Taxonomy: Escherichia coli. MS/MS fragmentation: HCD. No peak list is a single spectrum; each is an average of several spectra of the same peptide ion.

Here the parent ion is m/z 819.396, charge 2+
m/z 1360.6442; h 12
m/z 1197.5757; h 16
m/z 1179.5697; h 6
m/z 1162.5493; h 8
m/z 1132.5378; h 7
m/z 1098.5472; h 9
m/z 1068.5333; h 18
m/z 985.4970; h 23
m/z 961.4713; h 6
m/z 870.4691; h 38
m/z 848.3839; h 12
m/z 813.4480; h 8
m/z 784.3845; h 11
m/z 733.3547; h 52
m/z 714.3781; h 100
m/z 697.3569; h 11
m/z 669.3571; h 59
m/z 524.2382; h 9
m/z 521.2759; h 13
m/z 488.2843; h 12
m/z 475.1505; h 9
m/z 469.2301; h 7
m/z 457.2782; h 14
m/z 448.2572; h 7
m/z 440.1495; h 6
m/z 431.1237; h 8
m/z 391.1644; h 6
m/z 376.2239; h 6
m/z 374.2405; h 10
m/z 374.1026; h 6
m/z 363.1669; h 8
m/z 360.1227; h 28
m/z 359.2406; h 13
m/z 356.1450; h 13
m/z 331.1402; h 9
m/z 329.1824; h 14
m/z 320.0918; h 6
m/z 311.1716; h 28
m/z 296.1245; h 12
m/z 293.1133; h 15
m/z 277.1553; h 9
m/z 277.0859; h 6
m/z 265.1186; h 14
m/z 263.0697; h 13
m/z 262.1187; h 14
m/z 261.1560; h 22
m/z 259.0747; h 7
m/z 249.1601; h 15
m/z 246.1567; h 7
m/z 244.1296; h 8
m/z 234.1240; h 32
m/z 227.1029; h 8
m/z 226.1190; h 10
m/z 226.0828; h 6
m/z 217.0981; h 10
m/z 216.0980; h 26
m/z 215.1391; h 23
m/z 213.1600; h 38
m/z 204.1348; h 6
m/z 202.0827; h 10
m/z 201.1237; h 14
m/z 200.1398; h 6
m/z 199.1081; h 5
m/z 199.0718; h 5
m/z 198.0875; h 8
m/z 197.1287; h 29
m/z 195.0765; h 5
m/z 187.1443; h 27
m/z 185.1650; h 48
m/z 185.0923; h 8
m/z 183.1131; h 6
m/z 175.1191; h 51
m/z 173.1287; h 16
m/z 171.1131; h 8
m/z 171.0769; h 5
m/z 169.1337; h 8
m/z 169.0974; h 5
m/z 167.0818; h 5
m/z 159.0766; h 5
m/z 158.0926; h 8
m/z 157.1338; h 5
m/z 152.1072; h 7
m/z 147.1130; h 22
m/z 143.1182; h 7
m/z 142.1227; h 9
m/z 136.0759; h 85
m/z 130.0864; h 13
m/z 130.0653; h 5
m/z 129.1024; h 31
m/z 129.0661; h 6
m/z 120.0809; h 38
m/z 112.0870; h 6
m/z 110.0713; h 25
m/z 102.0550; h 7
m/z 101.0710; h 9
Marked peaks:
147.1130	y1
261.1560	y2
374.2405	y3
521.2759	y4
733.3547	y6
848.3839	y7
961.4713	y8
1162.5493	y10
215.1391	b2
329.1824	b3
129.1024	y1-18
130.0864	y1-17
244.1296	y2-17
457.2782	y4-64
669.3571	y6-64
784.3845	y7-64
1098.5472	y10-64
197.1287	b2-18
311.1716	b3-18
187.1443	a2
360.1227	internal-PDM[Oxidation]
363.1669	internal-TNF
475.1505	internal-DPDM[Oxidation]
120.0809	imm(F)
Top candidate: LTNFSNLDPDM[Oxidation]LNK (secure)
Modifications: oxidation on M11
Monoisotopic mass: 1636.7767 Da
Share of listed intensity explained: 33%
Source protein: Spermidine/putrescine-binding periplasmic protein (potD, P0AFK9)
Position in protein: 104-117
Residues whose order the peaks leave open: L1-T2, S5-N6, P9-D10